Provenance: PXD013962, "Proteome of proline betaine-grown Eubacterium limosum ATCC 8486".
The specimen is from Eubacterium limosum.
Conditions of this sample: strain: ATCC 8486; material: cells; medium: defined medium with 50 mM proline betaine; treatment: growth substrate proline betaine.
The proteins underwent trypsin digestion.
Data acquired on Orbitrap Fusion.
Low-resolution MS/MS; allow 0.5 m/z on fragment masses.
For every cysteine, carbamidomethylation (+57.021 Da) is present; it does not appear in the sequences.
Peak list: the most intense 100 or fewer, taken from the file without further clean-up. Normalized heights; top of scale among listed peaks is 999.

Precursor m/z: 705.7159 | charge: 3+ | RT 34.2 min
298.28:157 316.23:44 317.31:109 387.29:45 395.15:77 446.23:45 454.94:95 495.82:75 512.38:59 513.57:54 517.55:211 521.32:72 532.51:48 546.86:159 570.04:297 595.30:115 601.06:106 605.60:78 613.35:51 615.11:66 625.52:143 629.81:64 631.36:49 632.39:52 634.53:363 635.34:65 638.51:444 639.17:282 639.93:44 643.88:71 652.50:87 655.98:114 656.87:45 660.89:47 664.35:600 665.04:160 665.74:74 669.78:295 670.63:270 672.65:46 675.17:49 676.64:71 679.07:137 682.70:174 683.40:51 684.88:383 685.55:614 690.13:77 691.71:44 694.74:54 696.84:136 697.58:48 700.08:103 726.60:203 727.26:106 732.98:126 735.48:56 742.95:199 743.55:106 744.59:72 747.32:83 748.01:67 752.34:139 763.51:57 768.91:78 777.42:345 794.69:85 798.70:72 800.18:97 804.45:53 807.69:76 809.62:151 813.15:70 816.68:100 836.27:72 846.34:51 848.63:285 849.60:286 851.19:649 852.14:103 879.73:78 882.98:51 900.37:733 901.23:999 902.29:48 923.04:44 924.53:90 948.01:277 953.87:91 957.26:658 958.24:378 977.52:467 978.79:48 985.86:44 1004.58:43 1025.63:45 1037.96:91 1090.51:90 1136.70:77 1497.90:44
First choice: TTIVSEKHELEALFAELGK - 99%
Elemental formula: C95H155N23O31; Error: -0.0 ppm; Measured neutral mass: 2114.126 Da; Stretches of unproven order: S5-E6, H8-E9, L17-K19
Peak annotations: 316.23 (b3) | 317.31 (y3) | 387.29 (a4) | 446.23 (y4) | 570.04 (b10^2) | 613.35 (b6-H2O) | 625.52 (b11-H2O^2) | 631.36 (b6) | 634.53 (b11^2) | 638.51 (y17^3) | 664.35 (y6) | 669.78 (b12^2 or y12-H2O^2) | 679.07 (y12^2) | 700.08 (parent-H2O^3) | 726.60 (b13^2) | 742.95 (y13^2) | 777.42 (y7) | 800.18 (b14^2) | 851.19 (y15^2) | 900.37 (y16^2 or b16^2) | 957.26 (y17^2) | 977.52 (y9) | 1025.63 (b9) | 1090.51 (y10)